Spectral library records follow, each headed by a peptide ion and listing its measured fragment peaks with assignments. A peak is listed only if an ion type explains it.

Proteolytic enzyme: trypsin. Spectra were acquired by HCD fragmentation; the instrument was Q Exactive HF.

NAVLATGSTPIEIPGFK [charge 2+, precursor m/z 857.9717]
    120.081 4 <imm(F)>
    158.092 11 <a(2)>
    185.165 5 <internal VL-CO>
    186.087 23 <b(2)>
    213.159 4 <internal VL>
    257.161 10 <a(3)>
    268.128 5 <b(3)-NH3>
    284.197 3 <internal AVL>
    285.155 60 <b(3)>
    302.149 5 <internal PGF>
    340.188 7 <internal PIE>
    398.242 9 <b(4)>
    448.255 100 <y(4)>
    469.281 5 <b(5)>
    561.343 14 <y(5)>
    690.384 8 <y(6)>
    900.520 27 <y(8)>
    1001.572 9 <y(9)>
    1088.596 6 <y(10)>
    1145.620 19 <y(11)>
    1246.666 19 <y(12)>
    1317.708 17 <y(13)>
    1430.777 13 <y(14)>
Probability correct: 0.99

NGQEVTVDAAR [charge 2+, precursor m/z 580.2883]
    172.071 13 <b(2)>
    175.119 23 <y(1)>
    186.087 7 <internal GQ>
    283.103 20 <b(3)-NH3>
    300.130 21 <b(3)>
    317.193 32 <y(3)>
    412.147 7 <b(4)-NH3>
    432.221 24 <y(4)>
    531.293 20 <y(5)>
    632.335 100 <y(6)>
    731.405 55 <y(7)>
    842.441 16 <y(8)-H2O>
    860.442 76 <y(8)>
Probability correct: 0.99